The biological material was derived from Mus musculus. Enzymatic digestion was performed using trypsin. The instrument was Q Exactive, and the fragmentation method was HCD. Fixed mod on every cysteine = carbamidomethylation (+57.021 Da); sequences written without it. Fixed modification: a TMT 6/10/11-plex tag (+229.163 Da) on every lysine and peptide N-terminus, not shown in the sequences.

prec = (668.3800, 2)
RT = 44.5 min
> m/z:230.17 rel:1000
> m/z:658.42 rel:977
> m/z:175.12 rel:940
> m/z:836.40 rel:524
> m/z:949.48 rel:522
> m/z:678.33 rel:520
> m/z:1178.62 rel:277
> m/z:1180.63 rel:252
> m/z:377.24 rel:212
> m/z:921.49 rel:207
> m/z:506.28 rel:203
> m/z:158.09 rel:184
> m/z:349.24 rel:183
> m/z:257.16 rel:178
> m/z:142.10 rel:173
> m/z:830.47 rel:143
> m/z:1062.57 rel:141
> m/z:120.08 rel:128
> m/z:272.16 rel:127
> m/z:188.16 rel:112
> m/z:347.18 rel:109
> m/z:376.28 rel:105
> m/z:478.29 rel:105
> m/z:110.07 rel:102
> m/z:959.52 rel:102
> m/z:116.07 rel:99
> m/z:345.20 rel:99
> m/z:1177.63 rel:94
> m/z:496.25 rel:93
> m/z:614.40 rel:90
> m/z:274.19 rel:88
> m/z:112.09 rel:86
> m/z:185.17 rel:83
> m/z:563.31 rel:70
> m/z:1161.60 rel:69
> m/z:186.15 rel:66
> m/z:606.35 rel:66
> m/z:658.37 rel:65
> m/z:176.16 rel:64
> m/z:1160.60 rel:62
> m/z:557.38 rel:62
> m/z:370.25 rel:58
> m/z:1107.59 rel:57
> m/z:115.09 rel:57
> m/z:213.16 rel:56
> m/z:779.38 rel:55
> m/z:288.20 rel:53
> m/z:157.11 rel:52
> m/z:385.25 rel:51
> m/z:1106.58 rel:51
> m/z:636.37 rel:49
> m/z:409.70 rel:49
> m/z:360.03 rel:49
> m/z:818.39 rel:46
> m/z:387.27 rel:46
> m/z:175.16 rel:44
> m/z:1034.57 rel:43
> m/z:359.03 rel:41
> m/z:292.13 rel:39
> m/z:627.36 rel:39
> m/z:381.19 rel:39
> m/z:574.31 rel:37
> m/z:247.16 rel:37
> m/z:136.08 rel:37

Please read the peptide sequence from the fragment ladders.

The 2+ precursor ion, m/z 668.3800, has neutral mass 1334.745 Da.

From a start of water plus a proton (19.018), the y ions read from the C-terminal end:
y1 175.12: +156.10 = R
y2 274.19: +99.07 = V
y3 387.27: +113.08 = L/I
y5 557.38: +170.11 = a gap that may be A + V, or G + L/I (this step gives no order)
y6 658.42: +101.04 = T
y8 830.47: +172.05 = a gap that may be D + G (this step gives no order)
y9 959.52: +129.05 = E
What is left from the last y ion to MH+: 376.23 = F with the terminal +229.16

From the N-terminus, the b series, with one proton (1.007) as its origin:
b1 377.24: +376.23 = F with the terminal +229.16
b2 506.28: +129.04 = E
b3 563.31: +57.03 = G
b4 678.33: +115.02 = D
b5 779.38: +101.05 = T
b6 836.40: +57.02 = G
b7 949.48: +113.08 = L/I
b8 1062.57: +113.09 = L/I
MH+ minus water minus the last b ion: 255.17 = a gap that may be R + V (this step gives no order)

Matched to FEGDTGLIVR, 1334.740 Da calc. These steps cannot tell L from I.

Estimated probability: 99%
Peak annotations:
- 112.09: Imm-R-NH3
- 120.08: Imm-F
- 157.11: y1-H2O
- 158.09: y1-NH3
- 175.12: y1
- 185.17: internal-IV-CO
- 213.16: internal-IV
- 230.17: tag ion
- 257.16: y2-NH3
- 272.16: internal-TGL
- 274.19: y2
- 349.24: a1
- 370.25: y3-NH3
- 377.24: b1
- 385.25: internal-TGLI
- 387.27: y3
- 478.29: a2
- 506.28: b2
- 557.38: y5
- 563.31: b3
- 658.42: y6
- 678.33: b4
- 779.38: b5
- 818.39: b6-H2O
- 830.47: y8
- 836.40: b6
- 921.49: a7
- 949.48: b7
- 959.52: y9
- 1034.57: a8
- 1062.57: b8